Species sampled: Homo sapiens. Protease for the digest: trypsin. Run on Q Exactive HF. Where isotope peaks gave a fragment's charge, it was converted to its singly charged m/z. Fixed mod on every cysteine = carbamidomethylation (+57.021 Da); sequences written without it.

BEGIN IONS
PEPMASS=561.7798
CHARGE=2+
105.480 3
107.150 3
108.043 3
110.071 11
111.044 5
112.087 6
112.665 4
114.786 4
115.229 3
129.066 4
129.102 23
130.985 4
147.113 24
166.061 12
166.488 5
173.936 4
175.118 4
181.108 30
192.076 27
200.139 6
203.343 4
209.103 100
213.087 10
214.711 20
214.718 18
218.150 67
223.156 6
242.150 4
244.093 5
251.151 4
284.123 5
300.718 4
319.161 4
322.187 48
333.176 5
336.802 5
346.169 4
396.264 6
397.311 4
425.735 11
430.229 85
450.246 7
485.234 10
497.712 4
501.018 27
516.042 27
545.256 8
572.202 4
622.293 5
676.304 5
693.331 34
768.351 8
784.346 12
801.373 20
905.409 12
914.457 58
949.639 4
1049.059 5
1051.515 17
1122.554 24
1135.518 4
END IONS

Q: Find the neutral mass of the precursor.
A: In daltons, 1121.545, from (m/z − 1.00728) × 2.

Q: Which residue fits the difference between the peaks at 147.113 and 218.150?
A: It works out to 71.037, which fits alanine (A) (residue mass 71.037).

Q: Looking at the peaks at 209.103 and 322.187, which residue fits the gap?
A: Difference 113.084, in line with leucine or isoleucine (L/I) (residue mass 113.084).

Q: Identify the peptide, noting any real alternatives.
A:
  AHLQQDPDAK | almost certain

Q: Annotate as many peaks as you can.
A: 147.113 (y1), 218.150 (y2), 333.176 (y3), 430.229 (y4), 545.256 (y5), 801.373 (y7), 914.457 (y8), 1051.515 (y9), 209.103 (b2), 322.187 (b3), 450.246 (b4), 693.331 (b6), 905.409 (b8), 129.102 (y1-H2O), 200.139 (y2-H2O), 784.346 (y7-NH3), 676.304 (b6-NH3), 181.108 (a2), 1122.554 (prec), 213.087 (internal DP), 223.156 (internal HL-CO), 242.150 (internal LQ), 244.093 (internal QD), 251.151 (internal HL), 284.123 (internal PDA), 485.234 (internal LQQD), 110.071 (H immonium)

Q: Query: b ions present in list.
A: b2, b3, b4, b6 and b8.

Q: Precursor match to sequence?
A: Calculation gives m/z 561.7805, hence an error of -1.3 ppm.